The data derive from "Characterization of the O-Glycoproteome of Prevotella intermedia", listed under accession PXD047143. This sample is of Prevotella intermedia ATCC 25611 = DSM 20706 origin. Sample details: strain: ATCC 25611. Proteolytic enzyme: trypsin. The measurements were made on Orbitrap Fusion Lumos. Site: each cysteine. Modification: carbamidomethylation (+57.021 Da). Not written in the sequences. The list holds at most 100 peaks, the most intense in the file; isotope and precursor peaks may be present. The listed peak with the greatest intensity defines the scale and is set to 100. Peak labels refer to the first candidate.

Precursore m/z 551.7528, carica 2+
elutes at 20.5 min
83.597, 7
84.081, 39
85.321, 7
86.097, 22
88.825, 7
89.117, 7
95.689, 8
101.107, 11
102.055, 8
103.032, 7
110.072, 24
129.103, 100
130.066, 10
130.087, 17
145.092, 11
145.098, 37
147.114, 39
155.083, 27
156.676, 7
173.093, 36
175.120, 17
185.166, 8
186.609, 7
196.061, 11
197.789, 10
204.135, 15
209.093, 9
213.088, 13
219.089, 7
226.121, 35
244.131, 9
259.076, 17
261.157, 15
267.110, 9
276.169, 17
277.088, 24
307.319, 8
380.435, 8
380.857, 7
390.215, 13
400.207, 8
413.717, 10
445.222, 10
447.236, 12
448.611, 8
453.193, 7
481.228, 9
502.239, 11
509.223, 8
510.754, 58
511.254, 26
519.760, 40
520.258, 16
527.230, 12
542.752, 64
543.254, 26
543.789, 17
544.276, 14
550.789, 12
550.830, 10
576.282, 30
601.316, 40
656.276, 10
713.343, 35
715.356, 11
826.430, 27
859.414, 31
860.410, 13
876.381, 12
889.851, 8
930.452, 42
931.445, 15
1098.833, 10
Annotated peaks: y1+ +K (147.114); y2+ +N (261.157); y3+ +W (447.236); y4+ +E (576.282); y5+ +H (713.343); y6+ +I (826.430); y6++ (413.717); b2+ +EM(ox) (277.088); b4+ +IH (527.230); b5+ +E (656.276); y1-H2O+ (129.103); y1-NH3+ (130.087); y2-NH3+ (244.131); b2-CH4SO+ (213.088); b2-H2O+ (259.076); b4-H2O+ (509.223); a1+ (102.055); parent-CH4SO++ (519.760); parent-H2O++ (542.752); int(HEW) (453.193); Imm-K-NH3 (84.081); Imm-L/I (86.097); Imm-K (101.107); Imm-H (110.072); parent-CH4SO++ isotope (520.258); parent-H2O++ isotope (543.254)
Top candidate: EM(ox)IHEWNK (confident)
Molecular formula: C48H71N13O15S
Share of listed intensity explained: 47%
Likely also present: ATAGSNPNWGK, charge 2, m/z 551.77; its peaks: b2+ (173.093); y2+ (204.135); y3+ (390.215); y5+ (601.316); y6+ (715.356); y8+ (859.414); y9+ (930.452)